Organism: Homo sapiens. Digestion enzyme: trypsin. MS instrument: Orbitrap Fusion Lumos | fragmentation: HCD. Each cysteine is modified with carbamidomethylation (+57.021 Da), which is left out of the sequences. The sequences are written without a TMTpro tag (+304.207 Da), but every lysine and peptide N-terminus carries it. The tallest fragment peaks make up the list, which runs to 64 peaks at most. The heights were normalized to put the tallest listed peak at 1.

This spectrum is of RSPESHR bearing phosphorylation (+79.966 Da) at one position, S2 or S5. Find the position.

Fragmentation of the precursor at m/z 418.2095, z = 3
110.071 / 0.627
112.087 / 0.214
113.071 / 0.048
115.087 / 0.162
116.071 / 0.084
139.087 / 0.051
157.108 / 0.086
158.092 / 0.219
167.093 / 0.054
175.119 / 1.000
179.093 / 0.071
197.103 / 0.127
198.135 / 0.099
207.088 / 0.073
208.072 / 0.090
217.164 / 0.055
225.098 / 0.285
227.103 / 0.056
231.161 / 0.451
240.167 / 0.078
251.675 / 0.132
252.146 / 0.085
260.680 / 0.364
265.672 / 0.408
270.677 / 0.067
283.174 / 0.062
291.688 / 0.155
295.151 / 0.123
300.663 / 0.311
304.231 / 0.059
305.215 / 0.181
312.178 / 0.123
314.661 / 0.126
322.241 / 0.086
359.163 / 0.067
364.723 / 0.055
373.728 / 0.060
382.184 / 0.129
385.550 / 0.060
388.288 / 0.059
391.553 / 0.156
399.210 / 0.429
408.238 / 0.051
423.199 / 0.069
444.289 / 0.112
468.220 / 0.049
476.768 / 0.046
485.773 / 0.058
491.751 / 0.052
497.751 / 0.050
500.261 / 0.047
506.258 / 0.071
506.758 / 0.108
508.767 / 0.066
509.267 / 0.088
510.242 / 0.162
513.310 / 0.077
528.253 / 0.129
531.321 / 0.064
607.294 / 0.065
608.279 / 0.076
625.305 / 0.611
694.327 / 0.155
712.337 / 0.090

RS(ph)PESHR, modified at S2. Putting the modification on S2 matches y3 at 399.210, y4 at 528.253 and y5 at 625.305; putting it on S5 does not.

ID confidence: almost certain
Annotation:
- y1, 175.12
- y2, 312.18
- y3, 399.21
- y4, 528.25
- y5, 625.31
- b1++, 231.16
- b2++, 314.66
- y1-H2O, 157.11
- y1-NH3, 158.09
- y2-NH3, 295.15
- y3-NH3, 382.18
- y4-H2O, 510.24
- y5-H2O, 607.29
- y5-NH3, 608.28
- y6-H3PO4, 694.33
- b2-H3PO4++, 265.67
- precursor-H3PO4+++, 385.55
- int SH-CO, 197.10
- int SH-H2O, 207.09
- int SH, 225.10
- int PE, 227.10
- immonium H, 110.07
- immonium R-NH3, 112.09
- cleaved tag, 305.22